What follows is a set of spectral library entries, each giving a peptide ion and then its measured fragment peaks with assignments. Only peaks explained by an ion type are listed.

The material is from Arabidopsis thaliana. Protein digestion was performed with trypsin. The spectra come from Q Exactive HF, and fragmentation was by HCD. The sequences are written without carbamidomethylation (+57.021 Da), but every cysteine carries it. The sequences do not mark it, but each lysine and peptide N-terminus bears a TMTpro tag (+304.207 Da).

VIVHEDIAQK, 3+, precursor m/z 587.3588
101.072,0.072 = immonium Q
102.056,0.088 = immonium E
110.072,1.000 = immonium H
237.135,0.027 = VH internal
239.114,0.022 = HE-CO internal
245.078,0.031 = ED internal
267.109,0.058 = HE internal
305.214,0.206 = whole tag
364.125,0.056 = HED-H2O internal
376.288,0.062 = a1
377.251,0.158 = b4 2+
382.136,0.146 = HED internal
404.283,0.285 = b1
441.772,0.112 = b5 2+
451.320,0.422 = y1
481.204,0.036 = VHED internal
490.281,0.027 = b6-H2O 2+
499.286,0.560 = b6 2+
517.368,0.477 = b2
555.830,0.022 = b7 2+
561.368,0.026 = y2-H2O
562.354,0.075 = y2-NH3
572.816,0.027 = y7 2+
579.379,0.131 = y2
616.436,0.675 = b3
650.416,0.226 = y3
753.497,0.028 = b4
763.500,0.048 = y4
878.526,0.056 = y5
1007.569,0.037 = y6
Conf.: 99%

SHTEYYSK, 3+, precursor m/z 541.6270
102.056,0.070 = immonium E
110.072,0.427 = immonium H
136.076,0.409 = immonium Y
265.157,0.292 = b2 2+
305.214,0.817 = whole tag
306.675,0.363 = b3-H2O 2+
315.680,0.223 = b3 2+
371.197,0.160 = b4-H2O 2+
380.201,0.171 = b4 2+
392.247,0.332 = b1
451.320,1.000 = y1
501.311,0.074 = a2
529.306,0.194 = b2
538.353,0.362 = y2
701.414,0.165 = y3
759.395,0.060 = b4
Conf.: 99%

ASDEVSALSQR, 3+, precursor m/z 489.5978
101.071,0.169 = immonium Q
102.055,0.384 = immonium E
112.087,0.110 = immonium R-NH3
158.092,0.148 = y1-NH3
175.119,0.705 = y1
286.151,0.092 = y2-NH3
303.177,0.086 = y2
305.214,0.400 = whole tag
348.257,0.102 = a1
373.183,0.153 = y3-NH3
376.251,0.556 = b1
390.209,0.442 = y3
445.273,0.055 = b2-H2O
463.284,0.100 = b2
503.294,0.438 = y4
574.331,0.329 = y5
578.310,0.805 = b3
643.353,0.068 = y6-H2O
661.362,0.887 = y6
679.357,0.252 = a4
707.353,1.000 = b4
760.430,0.077 = y7
806.421,0.077 = b5
875.442,0.072 = b6-H2O
Conf.: 99%

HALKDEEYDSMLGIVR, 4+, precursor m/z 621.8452
102.056,0.303 = immonium E
104.053,0.211 = immonium M
110.072,0.422 = immonium H
136.076,0.921 = immonium Y
158.093,0.151 = y1-NH3
175.119,1.000 = y1
221.641,0.542 = b1 2+
257.160,0.494 = b2 2+
305.214,0.738 = whole tag
353.571,0.119 = b4 3+
391.913,0.602 = b5 3+
414.279,0.130 = a1
434.927,0.321 = b6 3+
442.274,0.587 = b1
444.293,0.783 = y4
477.942,0.274 = b7 3+
513.311,0.358 = b2
529.852,0.142 = b4 2+
557.378,0.642 = y5
570.639,0.144 = b9 3+
587.365,0.174 = b5 2+
626.394,0.089 = b3
651.887,0.174 = b6 2+
688.418,0.225 = y6
716.409,0.214 = b7 2+
775.449,0.572 = y7
855.453,0.112 = b9 2+
890.475,0.390 = y8
1053.540,0.169 = y9
Conf.: 90%